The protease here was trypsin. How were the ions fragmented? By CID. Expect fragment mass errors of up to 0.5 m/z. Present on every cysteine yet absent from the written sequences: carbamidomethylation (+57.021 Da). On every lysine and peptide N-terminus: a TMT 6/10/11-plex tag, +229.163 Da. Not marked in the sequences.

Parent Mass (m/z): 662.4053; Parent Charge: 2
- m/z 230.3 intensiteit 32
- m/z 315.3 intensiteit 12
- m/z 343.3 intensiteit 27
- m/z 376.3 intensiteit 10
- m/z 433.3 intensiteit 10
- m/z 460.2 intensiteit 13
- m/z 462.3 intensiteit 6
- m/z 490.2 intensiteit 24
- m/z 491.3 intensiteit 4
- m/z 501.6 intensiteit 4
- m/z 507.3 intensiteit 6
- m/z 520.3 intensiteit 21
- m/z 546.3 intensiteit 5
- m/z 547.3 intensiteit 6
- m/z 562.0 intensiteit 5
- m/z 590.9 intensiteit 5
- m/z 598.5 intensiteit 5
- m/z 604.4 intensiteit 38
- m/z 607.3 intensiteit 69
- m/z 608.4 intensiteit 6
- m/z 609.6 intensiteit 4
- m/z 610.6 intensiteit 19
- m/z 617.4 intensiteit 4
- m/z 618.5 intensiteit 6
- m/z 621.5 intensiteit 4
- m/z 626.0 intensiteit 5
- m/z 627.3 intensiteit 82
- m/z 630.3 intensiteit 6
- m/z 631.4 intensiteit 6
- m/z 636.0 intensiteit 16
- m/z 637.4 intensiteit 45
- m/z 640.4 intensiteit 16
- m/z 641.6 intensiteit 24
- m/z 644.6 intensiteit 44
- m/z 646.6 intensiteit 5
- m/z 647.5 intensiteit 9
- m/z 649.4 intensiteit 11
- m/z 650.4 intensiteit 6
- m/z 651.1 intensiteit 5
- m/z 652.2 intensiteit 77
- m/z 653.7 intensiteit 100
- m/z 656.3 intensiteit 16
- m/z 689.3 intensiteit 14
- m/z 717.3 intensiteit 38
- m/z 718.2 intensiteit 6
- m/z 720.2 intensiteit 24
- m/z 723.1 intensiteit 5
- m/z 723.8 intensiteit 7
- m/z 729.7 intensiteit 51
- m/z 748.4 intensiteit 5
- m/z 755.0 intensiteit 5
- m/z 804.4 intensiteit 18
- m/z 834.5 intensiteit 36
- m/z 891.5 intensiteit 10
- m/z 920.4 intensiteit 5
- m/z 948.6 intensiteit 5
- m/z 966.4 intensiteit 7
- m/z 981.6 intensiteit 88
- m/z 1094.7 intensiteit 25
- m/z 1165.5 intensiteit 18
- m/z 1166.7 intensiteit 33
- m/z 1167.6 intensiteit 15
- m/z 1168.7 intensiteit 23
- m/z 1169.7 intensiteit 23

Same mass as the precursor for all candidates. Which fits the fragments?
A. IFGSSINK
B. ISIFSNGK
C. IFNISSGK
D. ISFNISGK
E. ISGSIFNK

The answer is C, IFNISSGK.

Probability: 99%
Identified fragments: precursor-H2O^2 at 653.7 | y7 at 981.6 | y4 at 607.3 | b3 at 604.4 | b4 at 717.3 | y6 at 834.5 | b1 at 343.3 | y5 at 720.2 | b2 at 490.2 | y3 at 520.3 | b5 at 804.4 | a1 at 315.3 | y1 at 376.3 | y2 at 433.3 | b6 at 891.5 | b4 M+1 at 718.2 | a2 at 462.3 | y4 M+1 at 608.4 | b7 at 948.6